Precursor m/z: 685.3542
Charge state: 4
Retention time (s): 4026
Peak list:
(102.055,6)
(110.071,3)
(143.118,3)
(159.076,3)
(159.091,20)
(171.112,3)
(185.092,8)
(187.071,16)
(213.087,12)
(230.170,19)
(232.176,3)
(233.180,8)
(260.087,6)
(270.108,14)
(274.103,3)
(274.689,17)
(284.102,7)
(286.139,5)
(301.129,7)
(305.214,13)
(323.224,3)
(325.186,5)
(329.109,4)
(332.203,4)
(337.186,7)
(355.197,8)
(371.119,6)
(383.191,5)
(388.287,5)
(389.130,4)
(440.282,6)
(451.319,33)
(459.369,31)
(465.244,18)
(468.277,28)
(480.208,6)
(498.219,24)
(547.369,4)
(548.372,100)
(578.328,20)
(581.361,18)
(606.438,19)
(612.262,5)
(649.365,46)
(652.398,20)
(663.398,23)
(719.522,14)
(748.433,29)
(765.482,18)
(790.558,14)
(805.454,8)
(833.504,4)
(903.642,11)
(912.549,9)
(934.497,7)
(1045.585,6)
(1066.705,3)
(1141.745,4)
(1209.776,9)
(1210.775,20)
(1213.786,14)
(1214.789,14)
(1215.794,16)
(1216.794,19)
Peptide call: [TMTpro]-C[Carbamidomethyl]IAVGESDGSIWNPDGIDPK[TMTpro] [99%]
Modifications: a TMTpro tag on the N-terminus, carbamidomethylation on C1 and a TMTpro tag on K20
Monoisotopic mass: 2737.3878 Da
Share of listed intensity explained: 49%
Cleavages seen: 11 of 19
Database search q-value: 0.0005
Neutral mass: 2737.388 Da
Matched peaks:
102.055 → immonium E
159.091 → immonium W
260.087 → int. SDG
270.108 → int. PDG
274.103 → int. GES
274.689 → y2++
286.139 → int. VGE
305.214 → cleaved tag
332.203 → y3++
383.191 → int. PDGI
389.130 → int. GESD
451.319 → y1+
465.244 → b1+
498.219 → int. PDGID
548.372 → y2+
578.328 → b2+
649.365 → b3+
663.398 → y3+
748.433 → b4+
805.454 → b5+
833.504 → y5+
934.497 → b6+
1045.585 → y7+

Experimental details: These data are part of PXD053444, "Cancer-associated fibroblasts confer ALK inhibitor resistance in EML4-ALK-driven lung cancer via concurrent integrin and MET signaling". Sample: Homo sapiens. The sample: run type: fraction series; extract: whole proteome (no phospho-enrichment); tmt channels: vehicle (DMSO) or ALK inhibitor (AL1), monoculture or coculture with fibroblasts, 4 replicates each; fraction: 11. Protein cleavage by trypsin. Setup: Q Exactive, HCD.